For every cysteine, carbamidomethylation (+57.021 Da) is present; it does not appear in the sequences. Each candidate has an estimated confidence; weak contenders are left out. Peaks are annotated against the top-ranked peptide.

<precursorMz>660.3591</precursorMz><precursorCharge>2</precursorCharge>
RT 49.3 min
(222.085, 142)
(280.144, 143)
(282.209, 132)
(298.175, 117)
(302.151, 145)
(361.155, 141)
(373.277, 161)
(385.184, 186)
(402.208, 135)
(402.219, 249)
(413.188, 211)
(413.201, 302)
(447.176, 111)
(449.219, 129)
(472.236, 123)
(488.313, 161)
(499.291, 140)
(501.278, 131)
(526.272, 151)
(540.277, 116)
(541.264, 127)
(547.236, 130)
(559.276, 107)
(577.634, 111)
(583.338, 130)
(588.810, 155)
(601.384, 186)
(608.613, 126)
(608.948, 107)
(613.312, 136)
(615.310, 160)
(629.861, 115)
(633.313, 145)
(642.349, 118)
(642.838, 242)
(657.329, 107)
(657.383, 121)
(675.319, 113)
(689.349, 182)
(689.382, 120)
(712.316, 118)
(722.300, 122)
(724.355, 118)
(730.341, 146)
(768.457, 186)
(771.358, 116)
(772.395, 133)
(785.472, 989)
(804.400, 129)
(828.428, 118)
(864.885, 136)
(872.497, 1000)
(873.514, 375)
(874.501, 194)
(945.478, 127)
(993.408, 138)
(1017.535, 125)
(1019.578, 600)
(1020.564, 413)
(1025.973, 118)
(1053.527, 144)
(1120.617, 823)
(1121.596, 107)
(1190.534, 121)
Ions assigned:
y3 +ILK: 373.277
y4 +D: 488.313
y5 +I: 601.384
y7 +PS: 785.472
y8 +S: 872.497
y9 +F: 1019.578
y10 +T: 1120.617
y7-NH3: 768.457
y9-H2O 2+: 501.278
int PSI: 298.175
int PSID: 413.201
Leading candidate: AQTFSPSIDILK [confident, 99%]
Precursor mass error: -7.3 ppm
Bonds covered: 7 of 11
Observed mass: 1318.704 Da

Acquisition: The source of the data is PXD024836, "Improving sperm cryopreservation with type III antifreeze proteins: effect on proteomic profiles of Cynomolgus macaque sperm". Enzyme used for proteolysis: trypsin. Instrument for these spectra: timsTOF Pro.